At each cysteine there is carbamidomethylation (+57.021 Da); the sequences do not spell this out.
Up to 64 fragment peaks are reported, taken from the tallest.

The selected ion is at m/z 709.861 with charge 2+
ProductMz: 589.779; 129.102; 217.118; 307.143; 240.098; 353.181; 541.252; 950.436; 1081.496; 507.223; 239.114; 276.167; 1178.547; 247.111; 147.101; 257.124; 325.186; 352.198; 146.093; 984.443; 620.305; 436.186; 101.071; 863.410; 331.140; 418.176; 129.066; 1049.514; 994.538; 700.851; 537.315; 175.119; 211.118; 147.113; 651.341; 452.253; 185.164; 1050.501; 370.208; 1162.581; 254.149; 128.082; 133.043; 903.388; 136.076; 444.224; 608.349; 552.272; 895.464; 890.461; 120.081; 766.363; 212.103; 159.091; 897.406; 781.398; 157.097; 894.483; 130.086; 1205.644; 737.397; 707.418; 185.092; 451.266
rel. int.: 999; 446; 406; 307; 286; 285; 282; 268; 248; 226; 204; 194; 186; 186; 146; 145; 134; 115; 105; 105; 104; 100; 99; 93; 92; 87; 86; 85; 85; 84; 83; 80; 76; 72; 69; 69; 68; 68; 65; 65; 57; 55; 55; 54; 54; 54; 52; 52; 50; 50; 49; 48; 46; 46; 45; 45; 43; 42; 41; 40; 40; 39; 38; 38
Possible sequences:
* QQLVSGWIAECK - 99%
Modified residues: only the fixed ones | Molecular formula: C62H99N17O19S | Calculated mass: 1417.7024 Da | Explained intensity: 46% | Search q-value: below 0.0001 | Source protein: AAA+ ATPase domain-containing protein (CHLRE_14g627576v5, A0A2K3CYE9) | Neutral mass: 1417.707 Da | Order not shown by the fragments: G6-W7
Fragment matches: 101.071: a1; 129.102: y1-H2O; 130.086: y1-NH3; 133.043: imm(C(cam)); 147.113: y1; 159.091: imm(W); 239.114: b2-H2O; 240.098: b2-NH3; 257.124: b2; 307.143: y2; 331.140: internal SGW; 352.198: b3-H2O; 353.181: b3-NH3; 370.208: b3; 418.176: y3-H2O; 436.186: y3; 444.224: internal SGWI; 451.266: b4-H2O; 452.253: b4-NH3; 507.223: y4; 620.305: y5; 700.851: precursor-H2O++; 781.398: b7-H2O; 863.410: y7; 894.483: b8-H2O; 895.464: b8-NH3; 950.436: y8; 1049.514: y9; 1162.581: y10

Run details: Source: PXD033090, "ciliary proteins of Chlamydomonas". The origin of the sample is Chlamydomonas reinhardtii. Recorded for this sample: strain: 21gr (CC-1690, mt+); genotype: wild type; material: cilia. The proteins had been digested by trypsin. The mass spectrometer used was Q Exactive HF, with HCD as the fragmentation method.